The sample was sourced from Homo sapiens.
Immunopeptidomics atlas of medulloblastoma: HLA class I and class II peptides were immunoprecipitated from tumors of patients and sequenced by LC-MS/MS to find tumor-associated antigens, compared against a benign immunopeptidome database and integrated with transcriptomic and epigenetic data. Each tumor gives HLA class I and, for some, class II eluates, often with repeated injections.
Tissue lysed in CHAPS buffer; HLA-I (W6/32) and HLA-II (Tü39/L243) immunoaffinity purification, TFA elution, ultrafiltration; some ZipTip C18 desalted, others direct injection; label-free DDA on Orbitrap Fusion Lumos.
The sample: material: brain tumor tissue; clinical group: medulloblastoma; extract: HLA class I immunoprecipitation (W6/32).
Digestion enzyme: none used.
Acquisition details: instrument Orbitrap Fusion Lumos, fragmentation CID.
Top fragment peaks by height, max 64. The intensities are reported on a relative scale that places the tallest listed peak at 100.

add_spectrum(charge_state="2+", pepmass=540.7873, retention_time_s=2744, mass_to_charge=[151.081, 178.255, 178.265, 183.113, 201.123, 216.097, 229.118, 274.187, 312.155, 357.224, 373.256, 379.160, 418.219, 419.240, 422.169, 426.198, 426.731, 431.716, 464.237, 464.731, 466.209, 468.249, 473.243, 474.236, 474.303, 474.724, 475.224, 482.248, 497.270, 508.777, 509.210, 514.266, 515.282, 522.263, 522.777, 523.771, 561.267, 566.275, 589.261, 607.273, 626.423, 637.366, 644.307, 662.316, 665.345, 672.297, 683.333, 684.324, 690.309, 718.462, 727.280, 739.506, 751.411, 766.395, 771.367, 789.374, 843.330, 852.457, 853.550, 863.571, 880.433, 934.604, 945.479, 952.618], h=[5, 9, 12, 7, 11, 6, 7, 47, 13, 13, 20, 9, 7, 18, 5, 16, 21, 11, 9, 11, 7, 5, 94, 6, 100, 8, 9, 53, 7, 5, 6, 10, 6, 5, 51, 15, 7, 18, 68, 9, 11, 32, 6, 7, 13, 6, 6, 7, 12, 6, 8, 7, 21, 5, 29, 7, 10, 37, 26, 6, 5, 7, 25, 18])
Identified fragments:
a2 201.123
internal-TN 216.097
b2 229.118
y2 274.187
b3-H2O 312.155
internal-TVR 357.224
y3 373.256
internal-TNY 379.160
y7-NH3²⁺ 418.219
b4-H2O 426.198
y7²⁺ 426.731
b8-H2O²⁺ 473.243
y4 474.303
b8²⁺ 482.248
b5-H2O 589.261
b5 607.273
y5 637.366
b6-H2O 690.309
y6 751.411
b7-H2O 789.374
y7 852.457
b8-H2O 945.479
Sequence: EVTNYTVRV 99%
Molecular formula: C47H77N13O16 | Theoretical neutral mass: 1079.5611 Da | Precursor mass error: -1.0 ppm | Share of listed intensity explained: 59% | Protein: Interleukin-3 receptor subunit alpha (IL3RA, P26951) | Location: 77-85 | Measured neutral mass: 1079.560 Da
Probable co-eluting peptide: KVNIVPVIAK, charge 2, m/z 540.86; its peaks: y6 626.423, y7 739.506, y8 853.550, b8 863.571, b9 934.604, y9 952.618